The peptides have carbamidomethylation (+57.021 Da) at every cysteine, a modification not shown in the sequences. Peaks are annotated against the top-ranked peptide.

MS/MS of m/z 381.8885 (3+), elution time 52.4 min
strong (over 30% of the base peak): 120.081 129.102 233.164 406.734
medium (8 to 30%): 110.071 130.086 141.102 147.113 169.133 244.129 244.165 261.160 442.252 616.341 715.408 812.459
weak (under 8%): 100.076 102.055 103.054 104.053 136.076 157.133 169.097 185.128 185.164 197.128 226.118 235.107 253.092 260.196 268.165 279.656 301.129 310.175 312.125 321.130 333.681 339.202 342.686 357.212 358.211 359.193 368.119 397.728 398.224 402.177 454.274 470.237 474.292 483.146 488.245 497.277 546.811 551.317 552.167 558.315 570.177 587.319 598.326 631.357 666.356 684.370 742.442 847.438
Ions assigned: y1 147.113; y3 359.193; y5 616.341; y6 715.408; y6++ 358.211; y7 812.459; y7++ 406.734; y8++ 442.252; b2 261.160; y1-H2O 129.102; y1-NH3 130.086; y2-H2O 244.129; y4-H2O 497.277; y5-H2O 598.326; y7-H2O++ 397.728; y7-NH3++ 398.224; a2 233.164; int AP-CO 141.102; int LA-CO 157.133; int AP 169.097; int PV-CO 169.133; int LA 185.128; int PV 197.128; int APV 268.165; int PVTR 454.274; int TRPD 470.237; int PVTRPD 666.356; Imm-F 120.081
Best hit: FLAPVTRPDK
Estimated confidence: 99%
Runners-up: none found
Modifications: none
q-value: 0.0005
Observed mass: 1142.644 Da
Specificity: one end was not made by the enzyme

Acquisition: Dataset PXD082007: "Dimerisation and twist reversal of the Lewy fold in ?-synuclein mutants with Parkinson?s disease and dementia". Sample source (organism): Homo sapiens. Enzymatic digestion was performed using trypsin. Fragmented using HCD.